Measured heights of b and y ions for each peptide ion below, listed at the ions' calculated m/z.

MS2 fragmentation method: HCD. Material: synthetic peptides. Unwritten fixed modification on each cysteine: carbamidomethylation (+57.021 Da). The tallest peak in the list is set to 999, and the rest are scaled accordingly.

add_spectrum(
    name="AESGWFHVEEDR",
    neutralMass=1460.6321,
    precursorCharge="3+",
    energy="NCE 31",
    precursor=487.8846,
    moz=np.array([175.119, 201.087, 288.119, 290.146, 392.683, 419.188, 466.217, 548.231, 559.257, 587.767, 631.283, 647.299, 678.288, 695.805, 784.358, 931.427, 1117.506]),
    height=np.array([200, 390, 20, 130, 390, 70, 410, 310, 120, 220, 999, 509, 60, 90, 529, 260, 10]),
    ann=["y1", "b2", "b3", "y2", "y6++", "y3", "y7++", "y4", "y8++", "y9++", "y10++", "y5", "b6", "y11++", "y6", "y7", "y8"]
)

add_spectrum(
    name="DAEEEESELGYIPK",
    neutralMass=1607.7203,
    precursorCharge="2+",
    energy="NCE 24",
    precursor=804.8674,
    moz=np.array([147.113, 187.071, 244.166, 316.114, 357.250, 445.157, 520.313, 574.199, 577.334, 647.314, 690.419, 703.242, 711.835, 790.274, 819.461, 906.493, 919.316, 1032.400, 1035.536, 1089.422, 1164.578, 1252.485, 1293.621, 1365.569, 1422.663]),
    height=np.array([60, 200, 999, 210, 310, 140, 60, 120, 240, 10, 150, 90, 40, 40, 100, 300, 60, 100, 290, 90, 280, 140, 200, 90, 30]),
    ann=["y1", "b2", "y2", "b3", "y3", "b4", "y4", "b5", "y5", "y11++", "y6", "b6", "y12++", "b7", "y7", "y8", "b8", "b9", "y9", "b10", "y10", "b11", "y11", "b12", "y12"]
)

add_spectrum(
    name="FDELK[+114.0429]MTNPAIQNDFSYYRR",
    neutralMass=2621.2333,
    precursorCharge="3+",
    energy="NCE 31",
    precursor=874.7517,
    moz=np.array([175.119, 263.103, 374.187, 392.145, 446.227, 505.229, 560.762, 681.333, 716.852, 744.379, 747.367, 765.378, 822.400, 872.924, 891.447, 938.444, 939.938, 1059.513, 1116.055, 1180.576, 1238.090]),
    height=np.array([80, 300, 30, 290, 80, 60, 20, 30, 30, 70, 70, 370, 170, 549, 120, 999, 60, 569, 140, 90, 30]),
    ann=["y1", "b2", "b5++", "b3", "y6++", "b4", "y8++", "y10++", "y11++", "y5", "b5", "y12++", "y13++", "y14++", "y6", "y15++", "b15++", "y16++", "y17++", "y18++", "y19++"]
)

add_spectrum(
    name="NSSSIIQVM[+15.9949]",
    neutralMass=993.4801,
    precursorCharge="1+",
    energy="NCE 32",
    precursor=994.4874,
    moz=np.array([166.053, 202.082, 265.122, 289.114, 376.146, 393.180, 489.230, 506.264, 602.314, 619.348, 730.373, 829.441]),
    height=np.array([671, 492, 999, 149, 835, 432, 447, 343, 283, 75, 119, 89]),
    ann=["y1", "b2", "y2", "b3", "b4", "y3", "b5", "y4", "b6", "y5", "b7", "b8"]
)

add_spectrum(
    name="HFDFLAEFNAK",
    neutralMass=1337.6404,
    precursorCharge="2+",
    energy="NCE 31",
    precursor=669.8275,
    moz=np.array([147.113, 218.150, 285.135, 332.193, 366.179, 400.162, 430.701, 479.261, 547.230, 596.775, 608.304, 660.314, 679.341, 731.351, 792.425, 860.394, 939.493, 1007.462, 1054.520, 1121.505, 1192.542, 1201.589]),
    height=np.array([270, 310, 999, 290, 20, 230, 30, 360, 200, 20, 190, 240, 270, 220, 150, 380, 200, 120, 559, 70, 60, 370]),
    ann=["y1", "y2", "b2", "y3", "b6++", "b3", "b7++", "y4", "b4", "b10++", "y5", "b5", "y6", "b6", "y7", "b7", "y8", "b8", "y9", "b9", "b10", "y10"]
)